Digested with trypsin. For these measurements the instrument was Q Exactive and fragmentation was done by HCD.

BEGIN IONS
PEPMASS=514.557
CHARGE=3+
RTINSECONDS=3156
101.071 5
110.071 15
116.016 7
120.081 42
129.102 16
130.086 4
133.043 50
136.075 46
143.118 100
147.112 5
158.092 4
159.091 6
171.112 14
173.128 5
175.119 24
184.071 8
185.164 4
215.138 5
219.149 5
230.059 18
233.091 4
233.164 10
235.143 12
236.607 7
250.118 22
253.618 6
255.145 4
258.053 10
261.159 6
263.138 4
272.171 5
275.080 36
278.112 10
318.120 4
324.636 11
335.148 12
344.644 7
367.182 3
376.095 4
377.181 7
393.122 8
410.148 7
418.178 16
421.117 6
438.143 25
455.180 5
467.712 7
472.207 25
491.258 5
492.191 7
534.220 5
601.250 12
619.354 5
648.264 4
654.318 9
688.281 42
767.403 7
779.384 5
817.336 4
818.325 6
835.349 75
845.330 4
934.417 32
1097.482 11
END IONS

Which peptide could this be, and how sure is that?
GLC[+57.0215]NYVFSEHC[+57.0215]R - confident, 99%

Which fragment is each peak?
- 143.118: a2+
- 835.349: y6+
- 133.043: Imm-C(cam)
- 136.075: Imm-Y
- 120.081: Imm-F
- 688.281: y5+
- 275.080: internal C[+57.0215]N
- 934.417: y7+
- 438.143: internal C[+57.0215]NY
- 472.207: y3+
- 175.119: y1+
- 250.118: internal NY-CO
- 418.178: y6++
- 110.071: Imm-H
- 171.112: b2+
- 335.148: y2+
- 235.143: internal YV-CO
- 601.250: y4+
- 1097.482: y8+
- 278.112: internal NY
- 344.644: y5++
- 377.181: internal NYV
- 236.607: y3++
- 467.712: y7++
- 818.325: y6-NH3+
- 455.180: y3-NH3+
- 263.138: internal YV
- 318.120: y2-NH3+
- 158.092: y1-NH3+
- 817.336: y6-H2O+